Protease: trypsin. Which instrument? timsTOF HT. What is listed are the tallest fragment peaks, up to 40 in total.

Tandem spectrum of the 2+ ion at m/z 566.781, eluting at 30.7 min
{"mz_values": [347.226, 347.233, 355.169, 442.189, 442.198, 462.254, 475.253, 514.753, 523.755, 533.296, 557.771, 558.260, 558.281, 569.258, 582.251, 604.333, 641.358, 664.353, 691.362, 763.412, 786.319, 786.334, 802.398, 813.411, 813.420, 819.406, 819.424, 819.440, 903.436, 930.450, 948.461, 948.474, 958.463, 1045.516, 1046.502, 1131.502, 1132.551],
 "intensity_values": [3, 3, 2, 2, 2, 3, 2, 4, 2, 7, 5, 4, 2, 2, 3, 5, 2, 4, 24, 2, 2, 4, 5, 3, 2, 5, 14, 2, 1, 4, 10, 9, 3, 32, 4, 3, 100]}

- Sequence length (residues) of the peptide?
  Its length is 11 residues.

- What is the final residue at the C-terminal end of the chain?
  Residue: lysine (K).

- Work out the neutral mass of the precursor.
  Applying (m/z − 1.00728) × 2 yields 1131.547 Da.

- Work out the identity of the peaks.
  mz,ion
347.23,y3 +LSK
462.25,y4 +D
533.30,y5 +A
604.33,y6 +A
691.36,y7 +S
819.42,y8 +Q
948.46,y9 +E
1045.52,y10 +P
442.19,b4
786.33,b8
802.40,y8-NH3
930.45,y9-H2O
514.75,y10-NH3++
582.25,b6-H2O
557.77,parent-H2O++
558.26,parent-NH3++
1132.55,parent

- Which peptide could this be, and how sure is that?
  {"SPEQSAADLSK": "99%"}

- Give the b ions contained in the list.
  b4 and b8.

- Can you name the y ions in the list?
  y3, y4, y5, y6, y7, y8, y9 and y10.

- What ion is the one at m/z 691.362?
  The m/z 691.362 peak is y7, meaning the last 7 residues (SAADLSK), charge 1+.

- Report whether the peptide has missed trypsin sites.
  Zero missed sites.